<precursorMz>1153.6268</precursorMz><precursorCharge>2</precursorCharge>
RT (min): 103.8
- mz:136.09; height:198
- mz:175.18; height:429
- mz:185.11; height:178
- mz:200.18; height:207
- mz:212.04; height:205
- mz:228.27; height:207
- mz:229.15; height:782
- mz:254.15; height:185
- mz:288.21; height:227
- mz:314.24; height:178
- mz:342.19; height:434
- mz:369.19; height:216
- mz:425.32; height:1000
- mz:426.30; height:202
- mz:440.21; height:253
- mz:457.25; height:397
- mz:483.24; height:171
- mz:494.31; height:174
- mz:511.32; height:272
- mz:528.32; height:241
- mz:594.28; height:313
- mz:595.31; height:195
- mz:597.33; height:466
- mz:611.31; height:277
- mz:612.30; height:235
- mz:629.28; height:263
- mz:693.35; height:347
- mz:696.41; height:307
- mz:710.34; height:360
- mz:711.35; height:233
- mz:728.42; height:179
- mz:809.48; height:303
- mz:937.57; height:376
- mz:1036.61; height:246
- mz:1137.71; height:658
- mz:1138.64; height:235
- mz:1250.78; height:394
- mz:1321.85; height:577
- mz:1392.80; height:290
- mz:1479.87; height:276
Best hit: NNLDATVVSAALTVQIVGDHLR - almost certain, 99%
Mods: none; Formula: C99H168N30O33; Calculated monoisotopic mass: 2305.2390 Da; Precursor mass error: +0.0 ppm; Matched intensity: 77%; Backbone bonds with an ion: 19 of 21; Protein: Short chain dehydrogenase (MSMEG_3619, A0QYD4); Species: Mycolicibacterium smegmatis
Labelled peaks: 175.18 [y1]; 288.21 [y2]; 425.32 [y3]; 597.33 [y5]; 696.41 [y6]; 809.48 [y7]; 937.57 [y8]; 1036.61 [y9]; 1137.71 [y10]; 1250.78 [y11]; 1321.85 [y12]; 1392.80 [y13]; 1479.87 [y14]; 229.15 [b2]; 342.19 [b3]; 457.25 [b4]; 528.32 [b5]; 629.28 [b6]; 728.42 [b7]; 212.04 [b2-NH3]; 440.21 [b4-NH3]; 511.32 [b5-NH3]; 611.31 [b6-H2O]; 710.34 [b7-H2O]; 314.24 [a3]; 426.30 [y3 13C]; 1138.64 [y10 13C]

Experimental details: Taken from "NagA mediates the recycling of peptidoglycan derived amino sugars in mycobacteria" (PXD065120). The sample was obtained from Mycolicibacterium smegmatis. Peptides were produced with trypsin as the protease. The instrument used was Orbitrap Fusion. The fragment scans are low resolution (about ±0.5 m/z).